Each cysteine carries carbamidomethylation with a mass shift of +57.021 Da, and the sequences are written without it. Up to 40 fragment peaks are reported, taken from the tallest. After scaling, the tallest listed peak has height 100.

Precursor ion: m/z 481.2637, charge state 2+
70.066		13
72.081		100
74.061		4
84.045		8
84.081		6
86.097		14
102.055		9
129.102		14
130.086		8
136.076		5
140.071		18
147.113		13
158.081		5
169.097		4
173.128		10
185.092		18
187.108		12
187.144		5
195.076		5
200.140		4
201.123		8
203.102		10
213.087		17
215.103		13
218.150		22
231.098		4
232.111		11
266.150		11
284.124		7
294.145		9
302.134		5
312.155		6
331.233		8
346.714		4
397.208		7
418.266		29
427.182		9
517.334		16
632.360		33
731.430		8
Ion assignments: 147.11 -> y_1 +K, 218.15 -> y_2 +A, 331.23 -> y_3 +L, 418.27 -> y_4 +S, 517.33 -> y_5 +V, 632.36 -> y_6 +D, 731.43 -> y_7 +V, 231.10 -> b_2 +ET, 129.10 -> y_1-H2O, 130.09 -> y_1-NH3, 200.14 -> y_2-H2O, 201.12 -> y_2-NH3, 213.09 -> b_2-H2O, 312.16 -> b_3-H2O, 427.18 -> b_4-H2O, 102.06 -> a_1, 203.10 -> a_2, 169.10 -> internal VS-H2O, 187.11 -> internal VS, 215.10 -> internal VD, 284.12 -> internal DVS-H2O, 302.13 -> internal DVS, 72.08 -> imm(V), 74.06 -> imm(T), 84.05 -> imm(E-H2O), 84.08 -> imm(K-NH3), 86.10 -> imm(L/I)
Peptide candidates:
1. ETVDVSLAK	very high, 99%
Formula: C41H72N10O16 | Monoisotopic mass: 960.5128 Da | Precursor mass error: +0.1 ppm | Share of listed intensity explained: 77% | Cleavages seen: 7 of 8 | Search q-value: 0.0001 | Precursor neutral mass: 960.513 Da

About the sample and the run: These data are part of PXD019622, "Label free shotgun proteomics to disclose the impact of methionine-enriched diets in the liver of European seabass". Sample source (organism): Dicentrarchus labrax. The sample: material: liver; time: 85 days of feeding. Digestion: trypsin. The measurements were made on Q Exactive.